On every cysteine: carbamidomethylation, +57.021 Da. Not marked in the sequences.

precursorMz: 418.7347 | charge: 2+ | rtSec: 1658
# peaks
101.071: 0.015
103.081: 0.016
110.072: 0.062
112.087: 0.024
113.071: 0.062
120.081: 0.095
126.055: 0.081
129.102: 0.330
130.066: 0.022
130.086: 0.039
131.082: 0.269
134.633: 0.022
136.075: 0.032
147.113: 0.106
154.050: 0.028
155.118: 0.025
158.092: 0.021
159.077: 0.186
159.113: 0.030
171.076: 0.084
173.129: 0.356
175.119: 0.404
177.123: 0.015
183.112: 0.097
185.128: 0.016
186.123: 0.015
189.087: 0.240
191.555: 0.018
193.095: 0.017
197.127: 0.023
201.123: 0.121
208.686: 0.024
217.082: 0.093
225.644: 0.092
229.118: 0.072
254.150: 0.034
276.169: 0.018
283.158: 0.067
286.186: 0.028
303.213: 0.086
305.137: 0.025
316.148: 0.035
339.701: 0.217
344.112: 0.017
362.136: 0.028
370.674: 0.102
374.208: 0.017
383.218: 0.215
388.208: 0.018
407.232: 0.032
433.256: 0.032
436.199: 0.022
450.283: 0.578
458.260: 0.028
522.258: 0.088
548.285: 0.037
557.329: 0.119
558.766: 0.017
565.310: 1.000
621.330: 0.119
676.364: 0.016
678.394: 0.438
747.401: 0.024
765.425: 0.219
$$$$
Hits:
#1 ASLDFKR (confidence 0.80)
#2 ASIDFKR (confidence 0.20)
The sequence fits with Ile and with Leu.
Measured neutral mass: 835.455 Da
Peaks accounted for for the first candidate:
175.119	y1 +R
303.213	y2 +K
450.283	y3 +F
565.310	y4 +D
283.158	y4²⁺
678.394	y5 +L
339.701	y5²⁺
765.425	y6 +S
383.218	y6²⁺
159.077	b2 +AS
158.092	y1-NH3
286.186	y2-NH3
433.256	y3-NH3
548.285	y4-NH3
374.208	y6-H2O²⁺
254.150	b3-H2O
131.082	a2
173.129	int. SL-CO
183.112	int. SL-H2O
201.123	int. SL
229.118	int. LD
276.169	int. FK
316.148	int. SLD
112.087	imm R-NH3
120.081	imm F

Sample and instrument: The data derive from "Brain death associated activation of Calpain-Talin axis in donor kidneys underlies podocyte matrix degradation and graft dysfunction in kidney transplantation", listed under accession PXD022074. The sample is from Homo sapiens. Sample details: run type: fraction series; material: kidney cortex biopsy, pooled; fraction: gel slice 16. Proteins were cut into peptides with trypsin. The mass spectrometer was Q Exactive HF.